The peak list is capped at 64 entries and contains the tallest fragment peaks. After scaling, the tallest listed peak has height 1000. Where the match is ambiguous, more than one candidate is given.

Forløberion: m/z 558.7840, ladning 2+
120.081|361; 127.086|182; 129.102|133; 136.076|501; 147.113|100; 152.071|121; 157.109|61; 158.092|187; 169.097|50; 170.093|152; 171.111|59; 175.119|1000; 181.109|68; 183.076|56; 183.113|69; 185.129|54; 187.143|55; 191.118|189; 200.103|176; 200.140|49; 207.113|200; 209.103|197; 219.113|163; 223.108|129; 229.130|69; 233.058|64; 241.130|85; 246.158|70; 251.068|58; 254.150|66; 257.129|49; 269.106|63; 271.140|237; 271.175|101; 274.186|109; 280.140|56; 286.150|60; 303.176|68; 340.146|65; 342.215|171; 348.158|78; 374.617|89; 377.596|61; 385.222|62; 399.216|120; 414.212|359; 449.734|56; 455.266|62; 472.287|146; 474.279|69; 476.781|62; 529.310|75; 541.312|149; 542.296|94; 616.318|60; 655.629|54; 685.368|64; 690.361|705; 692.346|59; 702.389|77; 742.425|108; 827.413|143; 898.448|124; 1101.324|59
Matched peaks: y1 175.119 | y2 274.186 | y4 472.287 | y6 690.361 | y7 827.413 | y7++ 414.212 | y8 898.448 | y8++ 449.734 | b2 219.113 | y1-H2O 157.109 | y1-NH3 158.092 | y4-NH3 455.266 | y5-H2O 541.312 | y5-NH3 542.296 | a2 191.118 | int AH-CO 181.109 | int AH 209.103 | int HM 269.106 | int AAH 280.140 | int AHM 340.146 | F immonium 120.081
Interpretation: FAAHMSPTVR 99%
Modifications: none; Molecular formula: C49H77N15O13S; Calculated monoisotopic mass: 1115.5546 Da; Precursor error: -1.0 ppm; Backbone bonds with an ion: 6 of 9; Precursor neutral mass: 1115.553 Da; Residues the ladder does not order: F1-A2, M5-S6, P7-T8

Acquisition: The digesting enzyme was trypsin.